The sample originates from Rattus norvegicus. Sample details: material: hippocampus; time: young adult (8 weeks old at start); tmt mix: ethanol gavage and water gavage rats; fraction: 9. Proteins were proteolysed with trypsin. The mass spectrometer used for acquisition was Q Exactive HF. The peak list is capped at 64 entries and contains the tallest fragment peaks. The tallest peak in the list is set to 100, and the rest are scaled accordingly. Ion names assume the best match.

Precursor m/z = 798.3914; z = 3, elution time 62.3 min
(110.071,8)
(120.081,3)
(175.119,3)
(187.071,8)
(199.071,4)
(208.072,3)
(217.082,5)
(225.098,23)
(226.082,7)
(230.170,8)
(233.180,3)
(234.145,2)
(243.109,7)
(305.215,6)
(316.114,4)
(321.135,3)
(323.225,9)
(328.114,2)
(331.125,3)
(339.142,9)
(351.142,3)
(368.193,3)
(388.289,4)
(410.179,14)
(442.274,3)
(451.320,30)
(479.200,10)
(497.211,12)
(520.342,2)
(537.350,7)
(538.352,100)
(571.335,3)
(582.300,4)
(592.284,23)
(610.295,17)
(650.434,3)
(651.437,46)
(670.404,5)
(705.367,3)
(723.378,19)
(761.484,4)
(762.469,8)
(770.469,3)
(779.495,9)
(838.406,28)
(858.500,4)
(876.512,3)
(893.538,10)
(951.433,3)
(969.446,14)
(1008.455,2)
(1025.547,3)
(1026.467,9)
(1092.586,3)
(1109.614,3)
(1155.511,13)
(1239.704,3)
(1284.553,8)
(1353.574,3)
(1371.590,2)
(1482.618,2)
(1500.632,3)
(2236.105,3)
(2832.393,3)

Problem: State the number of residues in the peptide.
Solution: Peptide length = 19 residues.

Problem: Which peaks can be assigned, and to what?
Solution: 451.32 (y1), 538.35 (y2), 651.44 (y3), 779.50 (y4), 893.54 (y5), 1109.61 (y7), 225.10 (b2), 339.14 (b3), 410.18 (b4), 497.21 (b5), 610.30 (b6), 723.38 (b7), 838.41 (b8), 969.45 (b9), 1026.47 (b10), 1155.51 (b11), 1284.55 (b12), 1371.59 (b13), 1500.63 (b14), 520.34 (y2-H2O), 761.48 (y4-H2O), 762.47 (y4-NH3), 876.51 (y5-NH3), 1092.59 (y7-NH3), 321.14 (b3-H2O), 479.20 (b5-H2O), 592.28 (b6-H2O), 705.37 (b7-H2O), 951.43 (b9-H2O), 1008.46 (b10-H2O), 1353.57 (b13-H2O), 1482.62 (b14-H2O), 582.30 (a6), 187.07 (int GE), 199.07 (int ES-H2O), 217.08 (int ES), 243.11 (int NQ), 316.11 (int GEE), 331.13 (int SEN), 110.07 (imm. H), 305.22 (intact tag)

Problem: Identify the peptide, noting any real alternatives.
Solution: SHNASIIDMGEESENQLSK[TMTpro]
Est. probability: 99%
Competing matches: n/a

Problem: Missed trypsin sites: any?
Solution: No missed cleavages.

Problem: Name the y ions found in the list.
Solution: y1, y2, y3, y4, y5 and y7.

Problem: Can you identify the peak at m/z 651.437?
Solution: The signal at m/z 651.437 corresponds to y3, namely the last 3 residues (LSK), charge 1+.

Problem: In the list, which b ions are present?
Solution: b2, b3, b4, b5, b6, b7, b8, b9, b10, b11, b12, b13 and b14.